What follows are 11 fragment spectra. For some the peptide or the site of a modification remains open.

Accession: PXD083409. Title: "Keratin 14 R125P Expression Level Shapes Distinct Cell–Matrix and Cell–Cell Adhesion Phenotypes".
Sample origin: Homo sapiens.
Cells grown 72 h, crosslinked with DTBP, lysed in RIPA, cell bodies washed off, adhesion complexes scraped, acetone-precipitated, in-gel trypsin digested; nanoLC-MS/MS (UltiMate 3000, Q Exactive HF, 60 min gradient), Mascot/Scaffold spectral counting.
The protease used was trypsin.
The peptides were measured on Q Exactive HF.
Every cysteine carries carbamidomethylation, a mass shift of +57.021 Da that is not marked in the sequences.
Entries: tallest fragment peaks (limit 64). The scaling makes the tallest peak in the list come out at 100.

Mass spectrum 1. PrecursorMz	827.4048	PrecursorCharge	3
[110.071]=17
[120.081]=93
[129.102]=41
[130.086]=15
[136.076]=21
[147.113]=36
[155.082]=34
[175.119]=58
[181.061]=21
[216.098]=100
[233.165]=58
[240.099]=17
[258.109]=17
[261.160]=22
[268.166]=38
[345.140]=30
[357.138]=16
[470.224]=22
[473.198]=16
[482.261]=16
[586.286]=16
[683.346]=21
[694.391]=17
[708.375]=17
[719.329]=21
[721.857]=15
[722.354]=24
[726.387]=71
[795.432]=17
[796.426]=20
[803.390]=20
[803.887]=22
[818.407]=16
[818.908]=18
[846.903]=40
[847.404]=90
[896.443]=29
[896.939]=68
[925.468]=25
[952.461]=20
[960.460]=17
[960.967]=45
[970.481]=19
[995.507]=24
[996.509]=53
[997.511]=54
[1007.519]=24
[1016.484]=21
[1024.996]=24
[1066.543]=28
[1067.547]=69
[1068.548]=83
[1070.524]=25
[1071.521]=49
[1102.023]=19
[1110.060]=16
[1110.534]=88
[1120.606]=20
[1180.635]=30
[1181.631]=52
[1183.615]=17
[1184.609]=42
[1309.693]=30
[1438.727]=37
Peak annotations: 175.119 is y1; 708.375 is y5; 970.481 is y7; 722.354 is y12(2+); 803.887 is y13(2+); 847.404 is y14(2+); 896.939 is y15(2+); 960.967 is y16(2+); 1024.996 is y17(2+); 1110.534 is y19(2+); 261.160 is b2; 952.461 is y7-H2O; 1016.484 is y17-NH3(2+); 1102.023 is y19-NH3(2+); 233.165 is a2; 120.081 is imm(F); 136.076 is imm(Y)
Proposed sequence: FLGNQQVSYGQ[Deamidated]SLSFDYRVDR
Estimated confidence: 0.35
Not ruled out: something else 0.65

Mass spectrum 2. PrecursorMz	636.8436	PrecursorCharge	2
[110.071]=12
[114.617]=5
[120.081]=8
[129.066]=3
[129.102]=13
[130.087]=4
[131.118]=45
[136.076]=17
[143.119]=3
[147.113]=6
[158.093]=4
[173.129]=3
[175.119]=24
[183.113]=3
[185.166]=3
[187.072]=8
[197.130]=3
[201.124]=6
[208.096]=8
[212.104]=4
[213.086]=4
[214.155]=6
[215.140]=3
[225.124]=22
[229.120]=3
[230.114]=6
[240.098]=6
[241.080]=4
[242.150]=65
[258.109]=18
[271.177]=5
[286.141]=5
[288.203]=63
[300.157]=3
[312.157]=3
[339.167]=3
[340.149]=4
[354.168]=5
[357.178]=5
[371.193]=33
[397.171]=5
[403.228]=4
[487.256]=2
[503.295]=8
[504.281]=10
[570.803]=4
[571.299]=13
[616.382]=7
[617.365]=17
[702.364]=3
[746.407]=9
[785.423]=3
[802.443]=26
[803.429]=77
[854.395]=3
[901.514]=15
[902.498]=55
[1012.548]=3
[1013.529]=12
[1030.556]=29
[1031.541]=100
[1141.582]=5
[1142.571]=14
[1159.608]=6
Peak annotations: 175.119 is y1; 288.203 is y2; 403.228 is y3; 504.281 is y4; 617.365 is y5; 746.407 is y6; 803.429 is y7; 902.498 is y8; 1031.541 is y9; 1159.608 is y10; 242.150 is b2; 371.193 is b3; 158.093 is y1-NH3; 271.177 is y2-NH3; 487.256 is y4-NH3; 785.423 is y7-H2O; 1013.529 is y9-H2O; 1141.582 is y10-H2O; 1142.571 is y10-NH3; 571.299 is y10-H2O(2+); 225.124 is b2-NH3; 354.168 is b3-NH3; 214.155 is a2; 187.072 is int GE; 197.130 is int IT-H2O; 201.124 is int EV-CO; 215.140 is int IT; 229.120 is int EV; 230.114 is int QE-CO; 240.098 is int QE-H2O; 258.109 is int QE; 286.141 is int EVG; 300.157 is int GEI; 339.167 is int QEV-H2O; 357.178 is int QEV
Proposed sequence: IQEVGEITN[Deamidated]LR
Estimated confidence: 0.99
Calculated mass: 1271.6721 Da; Species: Homo sapiens; Residues the ladder does not order: none

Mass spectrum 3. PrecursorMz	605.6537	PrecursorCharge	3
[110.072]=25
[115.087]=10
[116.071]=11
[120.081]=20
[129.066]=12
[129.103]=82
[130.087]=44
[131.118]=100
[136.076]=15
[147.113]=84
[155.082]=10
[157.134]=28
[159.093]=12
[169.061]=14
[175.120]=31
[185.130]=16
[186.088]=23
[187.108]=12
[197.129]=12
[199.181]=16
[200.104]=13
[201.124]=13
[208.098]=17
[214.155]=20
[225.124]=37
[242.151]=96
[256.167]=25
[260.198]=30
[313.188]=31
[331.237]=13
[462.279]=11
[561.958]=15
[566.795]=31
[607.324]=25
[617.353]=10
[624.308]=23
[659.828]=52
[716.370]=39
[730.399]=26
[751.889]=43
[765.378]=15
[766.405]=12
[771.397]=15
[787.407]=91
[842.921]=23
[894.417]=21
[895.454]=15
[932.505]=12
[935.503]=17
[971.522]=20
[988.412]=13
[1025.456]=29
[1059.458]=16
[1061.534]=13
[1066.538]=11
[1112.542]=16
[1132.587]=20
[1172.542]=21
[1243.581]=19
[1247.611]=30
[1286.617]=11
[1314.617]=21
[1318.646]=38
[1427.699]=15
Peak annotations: 147.113 is y1; 260.198 is y2; 331.237 is y3; 462.279 is y4; 932.505 is y8; 1132.587 is y10; 566.795 is y10(2+); 1247.611 is y11; 624.308 is y11(2+); 1318.646 is y12; 659.828 is y12(2+); 716.370 is y13(2+); 751.889 is y14(2+); 787.407 is y15(2+); 242.151 is b2; 313.188 is b3; 129.103 is y1-H2O; 130.087 is y1-NH3; 842.921 is y16-NH3(2+); 225.124 is b2-NH3; 214.155 is a2; 157.134 is int AI-CO; 185.130 is int AI; 200.104 is int QA; 256.167 is int AAI
Proposed sequence: LQAAIADAEQRGEMALK
Estimated confidence: 0.99
Calculated mass: 1813.9356 Da; Residues the ladder does not order: L1-Q2, A8-E9, Q10-E13

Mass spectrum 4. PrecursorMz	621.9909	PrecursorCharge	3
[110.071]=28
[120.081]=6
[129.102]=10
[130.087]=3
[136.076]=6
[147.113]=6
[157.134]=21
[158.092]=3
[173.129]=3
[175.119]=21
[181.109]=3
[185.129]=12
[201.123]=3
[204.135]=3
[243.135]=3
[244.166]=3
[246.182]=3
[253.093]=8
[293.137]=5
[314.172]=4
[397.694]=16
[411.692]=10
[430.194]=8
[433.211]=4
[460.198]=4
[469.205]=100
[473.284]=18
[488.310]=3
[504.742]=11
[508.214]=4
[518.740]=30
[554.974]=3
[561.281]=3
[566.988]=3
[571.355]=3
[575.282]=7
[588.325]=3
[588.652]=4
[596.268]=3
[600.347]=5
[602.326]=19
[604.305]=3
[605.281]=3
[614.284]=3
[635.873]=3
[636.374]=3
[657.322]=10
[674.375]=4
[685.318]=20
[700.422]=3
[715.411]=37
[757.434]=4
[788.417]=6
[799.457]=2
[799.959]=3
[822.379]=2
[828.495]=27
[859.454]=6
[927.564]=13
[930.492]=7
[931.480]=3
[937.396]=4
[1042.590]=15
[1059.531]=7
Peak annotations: none made
Proposed sequence: unidentified

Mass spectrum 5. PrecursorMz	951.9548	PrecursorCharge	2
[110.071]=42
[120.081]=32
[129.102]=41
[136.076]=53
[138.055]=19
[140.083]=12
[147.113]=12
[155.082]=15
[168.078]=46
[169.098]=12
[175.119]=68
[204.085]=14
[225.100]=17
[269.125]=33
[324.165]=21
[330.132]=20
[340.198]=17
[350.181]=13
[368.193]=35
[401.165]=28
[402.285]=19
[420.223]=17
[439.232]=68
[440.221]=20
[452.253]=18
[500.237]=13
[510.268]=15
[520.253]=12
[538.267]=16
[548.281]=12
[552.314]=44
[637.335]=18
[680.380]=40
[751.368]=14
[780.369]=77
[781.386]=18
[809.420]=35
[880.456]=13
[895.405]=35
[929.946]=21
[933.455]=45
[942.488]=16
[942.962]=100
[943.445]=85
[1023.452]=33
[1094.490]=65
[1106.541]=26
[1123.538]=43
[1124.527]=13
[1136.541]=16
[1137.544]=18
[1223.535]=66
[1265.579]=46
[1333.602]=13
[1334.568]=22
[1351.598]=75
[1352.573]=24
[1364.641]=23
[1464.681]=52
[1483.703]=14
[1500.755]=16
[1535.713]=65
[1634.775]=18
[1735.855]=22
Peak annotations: 175.119 is y1; 420.223 is y4; 548.281 is y5; 780.369 is y7; 895.405 is y8; 1023.452 is y9; 1094.490 is y10; 1223.535 is y11; 1351.598 is y12; 1464.681 is y13; 1535.713 is y14; 1634.775 is y15; 269.125 is b3; 368.193 is b4; 439.232 is b5; 552.314 is b6; 680.380 is b7; 809.420 is b8; 880.456 is b9; 1123.538 is b11; 1483.703 is b14; 1333.602 is y12-H2O; 1334.568 is y12-NH3; 168.078 is b2-H2O; 350.181 is b4-H2O; 340.198 is a4; 942.962 is precursor-H2O(2+); 943.445 is precursor-NH3(2+)
Proposed sequence: QGT[Dehydrated]VALQEAQDTMQGTSR
Estimated confidence: 0.85
Not ruled out: something else 0.15
Calculated mass: 1901.8901 Da; Species: Homo sapiens; Residues the ladder does not order: Q1-T3, T12-M13, G15-S17

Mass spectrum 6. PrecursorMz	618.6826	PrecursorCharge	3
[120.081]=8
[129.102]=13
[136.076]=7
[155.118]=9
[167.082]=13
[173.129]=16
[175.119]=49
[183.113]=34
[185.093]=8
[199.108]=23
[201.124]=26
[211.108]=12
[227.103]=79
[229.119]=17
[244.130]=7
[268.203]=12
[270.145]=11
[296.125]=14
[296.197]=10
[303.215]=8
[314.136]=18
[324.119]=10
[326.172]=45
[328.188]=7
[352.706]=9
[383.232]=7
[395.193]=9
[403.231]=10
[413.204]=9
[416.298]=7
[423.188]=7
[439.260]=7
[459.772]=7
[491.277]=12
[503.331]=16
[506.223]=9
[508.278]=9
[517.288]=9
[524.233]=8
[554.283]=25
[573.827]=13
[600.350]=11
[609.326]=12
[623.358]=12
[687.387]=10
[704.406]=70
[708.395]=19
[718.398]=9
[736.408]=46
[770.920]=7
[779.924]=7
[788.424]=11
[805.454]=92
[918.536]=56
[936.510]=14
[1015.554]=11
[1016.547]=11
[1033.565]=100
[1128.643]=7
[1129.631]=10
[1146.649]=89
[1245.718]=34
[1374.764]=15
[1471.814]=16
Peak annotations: 175.119 is y1; 303.215 is y2; 416.298 is y3; 503.331 is y4; 704.406 is y6; 352.706 is y6(2+); 805.454 is y7; 403.231 is y7(2+); 918.536 is y8; 459.772 is y8(2+); 1033.565 is y9; 517.288 is y9(2+); 1146.649 is y10; 573.827 is y10(2+); 1245.718 is y11; 623.358 is y11(2+); 1374.764 is y12; 1471.814 is y13; 736.408 is y13(2+); 770.920 is y14(2+); 201.124 is b2; 383.232 is b4; 609.326 is b6; 708.395 is b7; 936.510 is b9; 600.350 is y5-NH3; 788.424 is y7-NH3; 1015.554 is y9-H2O; 1016.547 is y9-NH3; 508.278 is y9-H2O(2+); 1128.643 is y10-H2O; 1129.631 is y10-NH3; 183.113 is b2-H2O; 296.197 is b3-H2O; 173.129 is a2; 167.082 is int S[Dehydrated]P; 199.108 is int PE-CO; 211.108 is int EV-H2O; 227.103 is int PE; 229.119 is int EV; 270.145 is int SLS[Dehydrated]; 296.125 is int S[Dehydrated]PE; 326.172 is int PEV; 328.188 is int VLD; 395.193 is int S[Dehydrated]PEV; 554.283 is int PEVLD
Proposed sequence: LSLS[Dehydrated]PEVLDLTSNSLKR
Estimated confidence: 0.85
Not ruled out: something else 0.15
Calculated mass: 1853.0258 Da; Species: Homo sapiens; Residues the ladder does not order: L1-S2, S12-N13

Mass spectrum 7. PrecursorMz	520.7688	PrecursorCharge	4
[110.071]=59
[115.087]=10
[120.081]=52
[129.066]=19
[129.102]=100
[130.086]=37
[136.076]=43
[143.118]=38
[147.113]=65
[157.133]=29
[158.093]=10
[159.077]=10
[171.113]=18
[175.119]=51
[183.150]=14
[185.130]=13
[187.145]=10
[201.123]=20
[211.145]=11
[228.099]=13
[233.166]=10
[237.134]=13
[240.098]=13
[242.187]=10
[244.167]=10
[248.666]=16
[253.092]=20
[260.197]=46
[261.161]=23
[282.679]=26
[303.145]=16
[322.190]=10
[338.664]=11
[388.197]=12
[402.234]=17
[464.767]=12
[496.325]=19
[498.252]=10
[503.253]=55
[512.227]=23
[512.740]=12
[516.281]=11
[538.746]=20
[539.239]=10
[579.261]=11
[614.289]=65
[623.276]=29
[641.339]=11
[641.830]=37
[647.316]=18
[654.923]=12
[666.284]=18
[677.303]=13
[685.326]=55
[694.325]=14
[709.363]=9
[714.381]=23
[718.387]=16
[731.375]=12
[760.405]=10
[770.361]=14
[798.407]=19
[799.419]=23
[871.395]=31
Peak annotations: 147.113 is y1; 260.197 is y2; 641.830 is y11(2+); 614.289 is b6; 685.326 is b7; 798.407 is b8; 129.102 is y1-H2O; 130.086 is y1-NH3; 242.187 is y2-H2O; 110.071 is imm(H)
Proposed sequence: ERGVGDAINN[Deamidated]GRDHSIQIK
Estimated confidence: 0.50
Not ruled out: ERGVGDAIN[Deamidated]NGRDHSIQIK 0.15; ERGVGDAINNGRDHSIQ[Deamidated]IK 0.15; something else 0.20
The doubt is over which residue is modified.

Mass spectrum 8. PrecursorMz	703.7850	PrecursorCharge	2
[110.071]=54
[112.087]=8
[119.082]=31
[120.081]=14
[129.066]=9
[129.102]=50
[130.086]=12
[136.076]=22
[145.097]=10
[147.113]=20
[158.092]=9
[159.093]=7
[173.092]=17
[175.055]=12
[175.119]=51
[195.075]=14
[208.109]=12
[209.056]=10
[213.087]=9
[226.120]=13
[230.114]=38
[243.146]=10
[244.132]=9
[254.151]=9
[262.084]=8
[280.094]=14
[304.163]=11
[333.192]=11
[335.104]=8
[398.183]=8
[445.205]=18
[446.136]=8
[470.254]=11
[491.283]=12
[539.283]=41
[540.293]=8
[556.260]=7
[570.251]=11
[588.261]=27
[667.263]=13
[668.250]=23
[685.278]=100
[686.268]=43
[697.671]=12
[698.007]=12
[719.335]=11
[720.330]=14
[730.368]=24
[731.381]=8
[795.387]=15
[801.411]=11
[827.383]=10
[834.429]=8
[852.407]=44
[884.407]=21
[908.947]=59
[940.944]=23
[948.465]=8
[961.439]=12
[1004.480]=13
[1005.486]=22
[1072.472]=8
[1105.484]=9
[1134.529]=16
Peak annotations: 147.113 is y1; 333.192 is y2; 470.254 is y3; 730.368 is y5; 801.411 is y6; 961.439 is y7; 446.136 is b3; 129.102 is y1-H2O; 130.086 is y1-NH3; 1072.472 is y8-NH3; 175.055 is a1; 110.071 is imm(H); 136.076 is imm(Y); 159.093 is imm(W)
Proposed sequence: [Acetyl]-CDQCAPYHWK
Estimated confidence: 0.65
Not ruled out: something else 0.35

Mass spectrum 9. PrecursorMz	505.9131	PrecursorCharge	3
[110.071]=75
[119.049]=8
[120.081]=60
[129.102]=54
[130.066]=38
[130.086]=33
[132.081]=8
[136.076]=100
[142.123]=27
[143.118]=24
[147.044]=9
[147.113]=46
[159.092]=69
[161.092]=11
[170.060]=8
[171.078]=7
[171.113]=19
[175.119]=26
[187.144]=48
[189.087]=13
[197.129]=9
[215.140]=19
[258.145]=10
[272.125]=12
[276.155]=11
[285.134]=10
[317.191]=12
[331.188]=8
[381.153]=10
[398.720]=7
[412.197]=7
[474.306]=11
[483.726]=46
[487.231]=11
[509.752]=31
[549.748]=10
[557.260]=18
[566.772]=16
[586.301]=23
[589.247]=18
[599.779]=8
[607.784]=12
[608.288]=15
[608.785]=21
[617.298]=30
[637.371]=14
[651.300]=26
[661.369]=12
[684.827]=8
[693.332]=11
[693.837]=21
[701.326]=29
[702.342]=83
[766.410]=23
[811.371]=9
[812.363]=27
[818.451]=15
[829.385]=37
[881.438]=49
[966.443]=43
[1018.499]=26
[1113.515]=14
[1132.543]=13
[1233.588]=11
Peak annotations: 147.113 is y1; 487.231 is y4; 586.301 is y5; 701.326 is y6; 829.385 is y7; 966.443 is y8; 483.726 is y8(2+); 1113.515 is y9; 557.260 is y9(2+); 607.784 is y10(2+); 651.300 is y11(2+); 215.140 is b2; 129.102 is y1-H2O; 130.086 is y1-NH3; 811.371 is y7-H2O; 812.363 is y7-NH3; 197.129 is b2-H2O; 187.144 is a2; 161.092 is int TS-CO; 171.078 is int TS-H2O; 189.087 is int TS; 285.134 is int FH; 381.153 is int HQD; 110.071 is imm(H); 120.081 is imm(F); 159.092 is imm(W); 608.288 is y10(2+) M+1; 608.785 is y10(2+) M+2
Proposed sequence: ITSTFHQDVD[Dehydrated]GWK
Estimated confidence: 0.85
Not ruled out: something else 0.15
Calculated mass: 1514.7154 Da; Species: Homo sapiens; Residues the ladder does not order: I1-T2, D10-W12

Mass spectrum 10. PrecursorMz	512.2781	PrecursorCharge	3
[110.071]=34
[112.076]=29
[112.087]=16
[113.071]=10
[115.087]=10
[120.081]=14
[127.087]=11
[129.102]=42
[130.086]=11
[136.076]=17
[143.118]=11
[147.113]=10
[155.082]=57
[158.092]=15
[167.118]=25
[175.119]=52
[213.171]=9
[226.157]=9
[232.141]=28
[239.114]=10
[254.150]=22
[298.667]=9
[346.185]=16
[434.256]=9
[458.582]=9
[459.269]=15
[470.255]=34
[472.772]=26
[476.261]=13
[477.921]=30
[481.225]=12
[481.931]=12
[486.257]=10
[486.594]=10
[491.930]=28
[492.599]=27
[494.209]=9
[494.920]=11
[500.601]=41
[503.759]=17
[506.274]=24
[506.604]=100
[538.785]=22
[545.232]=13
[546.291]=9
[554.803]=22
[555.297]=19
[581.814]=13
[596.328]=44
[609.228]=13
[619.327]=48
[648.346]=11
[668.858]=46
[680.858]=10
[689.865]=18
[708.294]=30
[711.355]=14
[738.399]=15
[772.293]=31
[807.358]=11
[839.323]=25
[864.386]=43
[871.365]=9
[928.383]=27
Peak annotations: 175.119 is y1; 232.141 is y2; 346.185 is y3; 459.269 is y4; 596.328 is y5; 298.667 is y5(2+); 711.355 is y6; 554.803 is y9(2+); 619.327 is y10(2+); 668.858 is y11(2+); 470.255 is b7(2+); 538.785 is b8(2+); 680.858 is b11(2+); 158.092 is y1-NH3; 546.291 is y9-NH3(2+); 506.274 is precursor-H2O(3+); 506.604 is precursor-NH3(3+); 110.071 is imm(H); 112.087 is imm(R-NH3)
Proposed sequence: [Acetyl]-RVEQIRDHINGR
Estimated confidence: 0.80
Not ruled out: something else 0.20

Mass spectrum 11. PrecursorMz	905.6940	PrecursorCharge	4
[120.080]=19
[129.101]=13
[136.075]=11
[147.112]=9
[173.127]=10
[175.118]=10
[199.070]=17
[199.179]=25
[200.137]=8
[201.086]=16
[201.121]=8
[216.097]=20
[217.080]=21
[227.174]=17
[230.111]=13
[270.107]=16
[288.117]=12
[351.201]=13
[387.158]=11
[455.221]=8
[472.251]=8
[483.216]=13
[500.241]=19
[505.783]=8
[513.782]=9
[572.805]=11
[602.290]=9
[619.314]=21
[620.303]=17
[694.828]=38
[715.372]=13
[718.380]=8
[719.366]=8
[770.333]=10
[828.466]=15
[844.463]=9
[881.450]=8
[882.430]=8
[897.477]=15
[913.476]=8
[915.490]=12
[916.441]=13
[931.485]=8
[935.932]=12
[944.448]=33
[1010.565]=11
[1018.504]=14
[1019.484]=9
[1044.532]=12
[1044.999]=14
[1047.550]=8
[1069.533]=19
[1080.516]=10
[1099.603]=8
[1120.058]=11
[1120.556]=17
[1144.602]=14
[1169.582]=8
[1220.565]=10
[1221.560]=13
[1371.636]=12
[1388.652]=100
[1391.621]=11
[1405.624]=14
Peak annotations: 147.112 is y1; 351.201 is y3; 619.314 is y6; 718.380 is y7; 881.450 is y8; 1018.504 is y9; 1220.565 is y11; 1388.652 is y13; 694.828 is y13(2+); 916.441 is y17(2+); 1044.999 is y20(2+); 1080.516 is y21(2+); 227.174 is b2; 844.463 is b7; 931.485 is b8; 129.101 is y1-H2O; 602.290 is y6-NH3; 1371.636 is y13-NH3; 935.932 is y18-H2O(2+); 913.476 is b8-H2O; 199.179 is a2; 173.127 is int LS-CO; 199.070 is int ES-H2O; 201.086 is int AE; 201.121 is int LS; 216.097 is int TN; 217.080 is int ES; 230.111 is int TQ; 270.107 is int AES-H2O; 288.117 is int AES; 120.080 is imm(F); 136.075 is imm(Y); 1221.560 is y11 M+1
Proposed sequence: LITQM[Oxidation]QLSLAESEASLGN[Deamidated]TNIPASDHYVGPNGFK
Estimated confidence: 0.35
Not ruled out: LITQM[Oxidation]QLSLAESEASLGNTN[Deamidated]IPASDHYVGPNGFK 0.30; something else 0.35
The doubt is over which residue is modified.